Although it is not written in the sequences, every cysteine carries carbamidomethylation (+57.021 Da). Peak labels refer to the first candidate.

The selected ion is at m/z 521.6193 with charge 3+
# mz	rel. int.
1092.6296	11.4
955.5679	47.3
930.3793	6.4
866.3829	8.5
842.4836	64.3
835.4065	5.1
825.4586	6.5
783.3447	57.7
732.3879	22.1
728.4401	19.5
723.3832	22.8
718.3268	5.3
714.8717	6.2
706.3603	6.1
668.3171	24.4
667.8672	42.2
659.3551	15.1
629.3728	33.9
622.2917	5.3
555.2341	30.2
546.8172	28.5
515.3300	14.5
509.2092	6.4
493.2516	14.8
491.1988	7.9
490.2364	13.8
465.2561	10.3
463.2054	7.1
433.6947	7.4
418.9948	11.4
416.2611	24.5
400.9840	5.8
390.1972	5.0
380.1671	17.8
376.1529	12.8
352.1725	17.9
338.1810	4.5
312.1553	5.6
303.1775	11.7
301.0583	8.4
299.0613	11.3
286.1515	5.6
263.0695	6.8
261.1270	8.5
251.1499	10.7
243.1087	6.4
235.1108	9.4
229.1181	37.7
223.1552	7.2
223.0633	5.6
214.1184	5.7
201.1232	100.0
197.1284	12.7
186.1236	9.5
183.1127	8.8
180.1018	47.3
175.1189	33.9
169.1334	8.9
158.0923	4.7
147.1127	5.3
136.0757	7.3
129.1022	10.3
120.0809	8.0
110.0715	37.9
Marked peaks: 175.1189 -> y1, 303.1775 -> y2, 416.2611 -> y3, 515.3300 -> y4, 629.3728 -> y5, 728.4401 -> y6, 842.4836 -> y7, 955.5679 -> y8, 1092.6296 -> y9, 546.8172 -> y9++, 667.8672 -> y12++, 732.3879 -> y13++, 229.1181 -> b2, 835.4065 -> b8, 158.0923 -> y1-NH3, 286.1515 -> y2-NH3, 825.4586 -> y7-NH3, 659.3551 -> y12-NH3++, 723.3832 -> y13-H2O++, 201.1232 -> a2, 186.1236 -> NV-CO internal, 214.1184 -> NV internal, 223.1552 -> HL-CO internal, 243.1087 -> GGQ internal, 251.1499 -> HL internal, 380.1671 -> GGQH internal, 493.2516 -> QHLN internal, 110.0715 -> H immonium
Peptide call: VEGGQHLNVNVLQR [almost certain, 99%]
Mods: none | Formula: C66H111N23O21 | Calculated monoisotopic mass: 1561.8325 Da | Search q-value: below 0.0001 | Protein match: Autonomous glycyl radical cofactor (grcA, B6EKY5) | Residues: 65-78 | Protein's organism: Aliivibrio salmonicida
Looks chimeric with: LM(ox)DLGCYR [z=2] - 261.1270 -> b2, 338.1810 -> y2, 376.1529 -> b3, 555.2341 -> y4, 668.3171 -> y5, 783.3447 -> y6, 930.3793 -> y7

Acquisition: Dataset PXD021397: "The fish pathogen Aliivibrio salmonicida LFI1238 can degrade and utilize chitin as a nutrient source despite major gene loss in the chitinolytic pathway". Derived from Aliivibrio salmonicida LFI1238. Experimental condition: strain: LFI1238; medium: minimal medium with 1% beta-chitin as sole carbon source; time: mid-exponential phase. The proteins underwent trypsin digestion. The spectra come from Q Exactive, and fragmentation was by HCD.